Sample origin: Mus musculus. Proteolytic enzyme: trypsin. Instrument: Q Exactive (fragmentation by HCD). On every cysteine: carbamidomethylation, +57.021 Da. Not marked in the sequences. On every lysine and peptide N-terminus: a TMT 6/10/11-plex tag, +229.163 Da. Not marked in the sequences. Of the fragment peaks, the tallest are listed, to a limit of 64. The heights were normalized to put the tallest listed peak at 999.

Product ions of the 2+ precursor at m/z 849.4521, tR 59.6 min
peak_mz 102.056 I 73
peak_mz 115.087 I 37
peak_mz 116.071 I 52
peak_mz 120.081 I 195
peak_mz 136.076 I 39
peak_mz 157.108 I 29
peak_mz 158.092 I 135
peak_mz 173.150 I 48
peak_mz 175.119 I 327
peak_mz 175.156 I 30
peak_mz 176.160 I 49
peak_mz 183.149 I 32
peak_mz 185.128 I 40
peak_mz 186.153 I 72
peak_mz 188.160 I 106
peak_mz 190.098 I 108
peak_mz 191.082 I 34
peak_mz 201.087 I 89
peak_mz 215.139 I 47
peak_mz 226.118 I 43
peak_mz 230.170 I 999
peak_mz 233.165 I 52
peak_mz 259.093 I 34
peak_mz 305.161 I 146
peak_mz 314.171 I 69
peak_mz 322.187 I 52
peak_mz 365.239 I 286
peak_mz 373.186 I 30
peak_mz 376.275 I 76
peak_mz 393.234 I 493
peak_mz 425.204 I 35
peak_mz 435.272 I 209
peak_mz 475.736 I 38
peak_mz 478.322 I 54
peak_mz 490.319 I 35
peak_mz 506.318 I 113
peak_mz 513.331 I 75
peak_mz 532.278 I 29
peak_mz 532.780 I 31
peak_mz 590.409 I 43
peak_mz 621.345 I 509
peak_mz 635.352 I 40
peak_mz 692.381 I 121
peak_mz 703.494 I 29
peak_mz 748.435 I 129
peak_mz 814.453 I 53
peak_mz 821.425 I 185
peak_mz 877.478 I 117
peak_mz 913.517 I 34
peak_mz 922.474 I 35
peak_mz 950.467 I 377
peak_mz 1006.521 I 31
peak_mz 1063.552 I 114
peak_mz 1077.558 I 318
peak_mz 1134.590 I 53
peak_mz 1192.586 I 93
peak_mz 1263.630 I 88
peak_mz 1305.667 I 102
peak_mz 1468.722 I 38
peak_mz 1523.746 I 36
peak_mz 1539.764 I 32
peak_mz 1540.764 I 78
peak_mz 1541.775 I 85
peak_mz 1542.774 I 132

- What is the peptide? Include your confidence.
  YIDAEELAEIFR
Match confidence: 0.99

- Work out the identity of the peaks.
  - imm. E, 102.056
- imm. F, 120.081
- imm. Y, 136.076
- y1-H2O, 157.108
- y1-NH3, 158.092
- y1, 175.119
- LA internal, 185.128
- AE internal, 201.087
- tag ion, 230.170
- EE internal, 259.093
- y2-NH3, 305.161
- ELA internal, 314.171
- y2, 322.187
- a1, 365.239
- b1, 393.234
- y3, 435.272
- a2, 478.322
- b2, 506.318
- b3, 621.345
- y5, 635.352
- b4, 692.381
- y6, 748.435
- b5, 821.425
- y7, 877.478
- a6, 922.474
- b6, 950.467
- y8, 1006.521
- b7, 1063.552
- y9, 1077.558
- b8, 1134.590
- y10, 1192.586
- b9, 1263.630
- y11, 1305.667

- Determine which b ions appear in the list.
  b1, b2, b3, b4, b5, b6, b7, b8 and b9.

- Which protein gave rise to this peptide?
  Troponin C, skeletal muscle (Tnnc2, P20801), residues 110 to 121.

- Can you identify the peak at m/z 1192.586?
  For m/z 1192.586, the assignment is y10: the last 10 residues (DAEELAEIFR), charge 1+.

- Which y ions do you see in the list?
  y1, y2, y3, y5, y6, y7, y8, y9, y10 and y11.